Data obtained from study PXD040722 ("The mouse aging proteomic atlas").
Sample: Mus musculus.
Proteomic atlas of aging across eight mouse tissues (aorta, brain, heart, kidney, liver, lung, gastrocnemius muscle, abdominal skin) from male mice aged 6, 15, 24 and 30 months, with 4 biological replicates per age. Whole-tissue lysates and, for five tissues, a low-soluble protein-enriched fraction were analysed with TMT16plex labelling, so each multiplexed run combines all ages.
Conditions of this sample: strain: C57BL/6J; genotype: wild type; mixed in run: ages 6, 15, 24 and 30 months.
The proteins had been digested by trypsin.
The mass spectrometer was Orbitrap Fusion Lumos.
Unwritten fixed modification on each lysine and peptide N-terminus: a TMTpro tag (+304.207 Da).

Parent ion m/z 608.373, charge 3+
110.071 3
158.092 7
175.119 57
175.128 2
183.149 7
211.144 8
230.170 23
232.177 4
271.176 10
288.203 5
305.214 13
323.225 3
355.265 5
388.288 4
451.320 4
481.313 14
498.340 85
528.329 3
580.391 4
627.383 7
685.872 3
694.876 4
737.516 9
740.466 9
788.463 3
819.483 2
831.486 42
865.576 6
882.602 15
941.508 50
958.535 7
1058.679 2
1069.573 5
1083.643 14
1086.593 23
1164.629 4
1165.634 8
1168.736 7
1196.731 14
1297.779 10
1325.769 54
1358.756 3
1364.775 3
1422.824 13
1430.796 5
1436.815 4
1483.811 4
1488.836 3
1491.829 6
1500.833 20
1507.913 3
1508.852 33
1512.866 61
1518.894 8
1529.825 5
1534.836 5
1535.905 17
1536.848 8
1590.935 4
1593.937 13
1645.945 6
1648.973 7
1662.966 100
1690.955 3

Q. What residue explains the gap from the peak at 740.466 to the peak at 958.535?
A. Subtraction gives 218.069, which matches the residue mass of tryptophan (W) with dioxidation (218.069).

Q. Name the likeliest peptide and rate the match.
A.
1) KQW[Dioxidation]LEPLLR (0.90)

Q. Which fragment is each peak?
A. 175.119 (y1); 288.203 (y2); 498.340 (y4); 627.383 (y5); 740.466 (y6); 958.535 (y7); 1086.593 (y8); 737.516 (b1); 865.576 (b2); 1083.643 (b3); 1196.731 (b4); 1325.769 (b5); 1422.824 (b6); 1535.905 (b7); 158.092 (y1-NH3); 271.176 (y2-NH3); 481.313 (y4-NH3); 941.508 (y7-NH3); 1069.573 (y8-NH3); 1518.894 (b7-NH3); 1168.736 (a4); 1297.779 (a5); 1507.913 (a7); 183.149 (internal PL-CO); 211.144 (internal PL); 305.214 (intact tag)

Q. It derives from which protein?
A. Acyl-CoA dehydrogenase family member 11 (Acad11, Q80XL6), residues 488 to 496.